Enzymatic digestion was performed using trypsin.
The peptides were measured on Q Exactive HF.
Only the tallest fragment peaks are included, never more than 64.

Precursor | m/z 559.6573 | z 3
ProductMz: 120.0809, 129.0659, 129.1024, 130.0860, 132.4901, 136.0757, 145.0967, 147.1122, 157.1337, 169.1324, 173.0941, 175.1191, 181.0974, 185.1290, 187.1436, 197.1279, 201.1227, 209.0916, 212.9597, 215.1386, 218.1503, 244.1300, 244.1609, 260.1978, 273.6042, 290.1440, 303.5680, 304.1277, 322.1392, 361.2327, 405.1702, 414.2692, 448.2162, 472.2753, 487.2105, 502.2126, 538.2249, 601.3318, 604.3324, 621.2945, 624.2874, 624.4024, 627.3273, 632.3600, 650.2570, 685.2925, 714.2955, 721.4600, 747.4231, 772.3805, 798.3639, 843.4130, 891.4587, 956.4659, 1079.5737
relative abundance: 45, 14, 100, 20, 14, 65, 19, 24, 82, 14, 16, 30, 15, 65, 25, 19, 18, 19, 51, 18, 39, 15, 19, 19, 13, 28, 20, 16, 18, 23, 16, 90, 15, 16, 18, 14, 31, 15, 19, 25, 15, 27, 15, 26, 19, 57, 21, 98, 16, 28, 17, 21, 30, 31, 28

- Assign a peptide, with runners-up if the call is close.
  IAATLKENDPPIPVAK
How sure: high, 99%

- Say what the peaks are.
  y1-H2O = 129.1024, y1-NH3 = 130.0860, y1 = 147.1122, a2 = 157.1337, b2 = 185.1290, y2-NH3 = 201.1227, y2 = 218.1503, int AAT = 244.1300, y7^2 = 361.2327, y4 = 414.2692, int TLKE = 472.2753, int KEND = 487.2105, y11^2 = 604.3324, y6 = 624.4024, b12^2 = 632.3600, y7 = 721.4600, y10 = 1079.5737

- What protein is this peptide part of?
  Protein disulfide-isomerase A4 (PDIA4, Q29RV1), residues 103 to 118.